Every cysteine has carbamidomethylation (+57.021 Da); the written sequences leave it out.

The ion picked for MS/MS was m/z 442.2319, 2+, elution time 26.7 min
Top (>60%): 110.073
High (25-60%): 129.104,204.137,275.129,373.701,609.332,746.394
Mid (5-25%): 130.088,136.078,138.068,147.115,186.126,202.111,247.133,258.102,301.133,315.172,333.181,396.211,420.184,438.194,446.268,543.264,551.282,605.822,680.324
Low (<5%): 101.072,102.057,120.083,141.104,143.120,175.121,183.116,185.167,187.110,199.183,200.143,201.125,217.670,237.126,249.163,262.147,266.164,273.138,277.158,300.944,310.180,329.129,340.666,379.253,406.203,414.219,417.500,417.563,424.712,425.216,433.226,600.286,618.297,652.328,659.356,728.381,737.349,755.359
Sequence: HHYLEGK
Reliability: confident
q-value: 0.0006 | Peptide ends: one end was not made by the enzyme
Peak assignments:
  102.057 Imm-E
  110.073 Imm-H
  129.104 y1-H2O
  130.088 y1-NH3
  136.078 Imm-Y
  147.115 y1
  186.126 y2-H2O
  187.110 y2-NH3
  204.137 y2
  247.133 a2
  249.163 internal YL-CO
  273.138 internal HY-CO
  275.129 b2
  277.158 internal YL
  301.133 internal HY
  315.172 y3-H2O
  333.181 y3
  340.666 b5^2
  373.701 y6^2
  406.203 internal YLE
  414.219 internal HYL
  420.184 b3-H2O
  433.226 precursor-H2O^2
  438.194 b3
  446.268 y4
  543.264 internal HYLE
  551.282 b4
  609.332 y5
  652.328 a5
  680.324 b5
  728.381 y6-H2O
  737.349 b6
  746.394 y6

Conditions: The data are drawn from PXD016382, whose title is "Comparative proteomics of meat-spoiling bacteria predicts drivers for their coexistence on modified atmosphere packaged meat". Sample conditions: material: bacterial cells; medium: meat simulation medium; time: exponential growth phase. For digestion, trypsin was used. Acquisition details: instrument Q Exactive HF-X, fragmentation HCD.